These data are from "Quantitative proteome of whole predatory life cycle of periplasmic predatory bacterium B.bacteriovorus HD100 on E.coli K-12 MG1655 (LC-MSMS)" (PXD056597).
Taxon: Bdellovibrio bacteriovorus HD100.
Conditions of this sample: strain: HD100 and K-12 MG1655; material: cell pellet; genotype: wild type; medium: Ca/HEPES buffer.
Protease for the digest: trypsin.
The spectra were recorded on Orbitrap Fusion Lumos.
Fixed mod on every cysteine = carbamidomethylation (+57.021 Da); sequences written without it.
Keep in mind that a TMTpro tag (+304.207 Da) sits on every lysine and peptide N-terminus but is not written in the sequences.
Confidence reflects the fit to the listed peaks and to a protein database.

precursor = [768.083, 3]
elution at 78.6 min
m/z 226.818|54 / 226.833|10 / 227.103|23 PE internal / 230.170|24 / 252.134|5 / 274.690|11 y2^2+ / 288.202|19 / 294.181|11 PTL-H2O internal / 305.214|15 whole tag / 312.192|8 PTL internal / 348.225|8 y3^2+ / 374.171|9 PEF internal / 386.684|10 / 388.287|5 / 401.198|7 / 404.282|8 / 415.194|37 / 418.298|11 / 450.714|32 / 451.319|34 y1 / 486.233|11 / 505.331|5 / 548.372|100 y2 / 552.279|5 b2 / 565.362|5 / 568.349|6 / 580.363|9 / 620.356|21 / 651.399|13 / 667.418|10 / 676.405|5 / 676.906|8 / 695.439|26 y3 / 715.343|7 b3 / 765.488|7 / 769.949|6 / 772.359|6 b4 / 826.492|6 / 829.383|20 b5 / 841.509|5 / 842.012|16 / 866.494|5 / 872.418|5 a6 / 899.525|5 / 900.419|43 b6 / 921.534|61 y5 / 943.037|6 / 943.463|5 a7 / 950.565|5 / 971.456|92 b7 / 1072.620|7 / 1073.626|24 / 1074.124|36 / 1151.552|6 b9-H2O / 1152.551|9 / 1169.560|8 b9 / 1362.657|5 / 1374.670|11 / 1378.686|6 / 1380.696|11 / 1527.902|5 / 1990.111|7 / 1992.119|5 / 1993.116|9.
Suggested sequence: SCYGGAAPTLVPEFPK
Estimated confidence: confident
Mods: only the fixed ones; Chemical formula: C93[13C]14H166N20[15N]4O29S; Source protein: Lipoprotein (Bd0735, Q6MPV5); Residues: 181-196; Neutral mass: 2301.227 Da; Residues the ladder does not order: S1-C2, P8-T9, L10-V11, P12-E13